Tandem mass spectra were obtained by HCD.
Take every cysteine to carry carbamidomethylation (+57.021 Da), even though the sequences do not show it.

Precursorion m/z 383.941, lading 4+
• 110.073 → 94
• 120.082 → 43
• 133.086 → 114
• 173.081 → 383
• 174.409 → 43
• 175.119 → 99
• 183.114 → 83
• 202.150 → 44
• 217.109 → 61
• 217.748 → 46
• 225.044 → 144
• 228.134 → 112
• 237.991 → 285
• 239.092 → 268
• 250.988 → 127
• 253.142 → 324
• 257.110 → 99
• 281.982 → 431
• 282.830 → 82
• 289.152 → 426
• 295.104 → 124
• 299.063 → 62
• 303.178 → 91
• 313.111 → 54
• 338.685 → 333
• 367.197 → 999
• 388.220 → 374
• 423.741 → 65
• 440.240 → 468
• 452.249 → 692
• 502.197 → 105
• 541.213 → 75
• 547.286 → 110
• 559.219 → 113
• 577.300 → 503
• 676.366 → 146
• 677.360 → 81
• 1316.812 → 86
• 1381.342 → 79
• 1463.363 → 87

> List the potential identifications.
SPMAN[+0.9840]GAGAVVHHQR 99%

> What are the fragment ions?
110.073: immonium H | 175.119: y1 | 228.134: int. GAV | 282.830: y7^3 | 289.152: y4^2 | 303.178: y2 | 338.685: y5^2 | 388.220: y6^2 | 423.741: y7^2 | 440.240: y3 | 452.249: y8^2 | 502.197: b5 | 541.213: b6-18 | 559.219: b6 | 577.300: y4 | 676.366: y5

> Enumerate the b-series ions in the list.
b5 and b6.

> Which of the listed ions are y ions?
y1, y2, y3, y4, y5, y6, y7 and y8.

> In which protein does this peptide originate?
Epsin-3 (EPN3, Q9H201), residues 264 to 278.

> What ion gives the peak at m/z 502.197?
What appears at m/z 502.197 is b5, namely the first 5 residues (SPMAN), charge 1+.